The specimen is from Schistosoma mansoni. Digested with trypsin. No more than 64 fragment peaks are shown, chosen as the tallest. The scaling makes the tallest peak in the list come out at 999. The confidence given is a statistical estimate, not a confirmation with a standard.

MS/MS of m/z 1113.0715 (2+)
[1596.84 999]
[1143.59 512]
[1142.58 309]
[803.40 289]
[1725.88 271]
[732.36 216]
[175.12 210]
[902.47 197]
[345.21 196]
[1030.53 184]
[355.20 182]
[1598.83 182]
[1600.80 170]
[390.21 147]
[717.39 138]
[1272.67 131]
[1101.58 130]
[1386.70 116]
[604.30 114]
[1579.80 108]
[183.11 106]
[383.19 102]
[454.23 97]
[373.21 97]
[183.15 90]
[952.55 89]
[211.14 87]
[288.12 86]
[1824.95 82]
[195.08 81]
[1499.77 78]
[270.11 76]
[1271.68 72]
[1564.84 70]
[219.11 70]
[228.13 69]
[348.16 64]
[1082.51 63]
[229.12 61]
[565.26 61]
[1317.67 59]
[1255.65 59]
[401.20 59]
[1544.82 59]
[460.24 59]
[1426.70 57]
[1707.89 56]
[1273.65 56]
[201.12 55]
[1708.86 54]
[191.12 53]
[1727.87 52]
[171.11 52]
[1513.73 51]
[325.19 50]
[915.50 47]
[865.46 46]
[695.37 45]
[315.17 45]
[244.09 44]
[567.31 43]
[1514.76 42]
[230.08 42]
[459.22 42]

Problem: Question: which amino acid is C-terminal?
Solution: Arginine, symbol R.

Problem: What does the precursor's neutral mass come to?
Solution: 2224.128 Da = 2 × (m/z − 1.00728).

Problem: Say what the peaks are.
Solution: 175.12 y1; 604.30 y5; 732.36 y7; 803.40 y8; 902.47 y9; 1030.53 y10; 1386.70 y13; 1499.77 y14; 1596.84 y15; 1725.88 y16; 1824.95 y17; 288.12 b3; 401.20 b4; 1708.86 b17; 1579.80 y15-NH3; 270.11 b3-H2O; 383.19 b4-H2O; 373.21 a4; 171.11 int GI; 183.11 int SL-H2O; 183.15 int PL-CO; 201.12 int SL; 211.14 int PL; 228.13 int LN; 229.12 int VE; 230.08 int ND; 244.09 int NE; 315.17 int SLN; 325.19 int PLN; 454.23 int EPLN; 567.31 int PLNEL; 695.37 int PLNELQ

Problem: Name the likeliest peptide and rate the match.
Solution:
- ETGIVEPLNELQVAGASLNDR, probability 99%

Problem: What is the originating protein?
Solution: Ran binding protein 9-related (G4VEU8), residues 78 to 98 (shared; other genes: 1).

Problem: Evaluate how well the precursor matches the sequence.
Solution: By calculation the m/z is 1113.0740, which means an error of -2.3 ppm.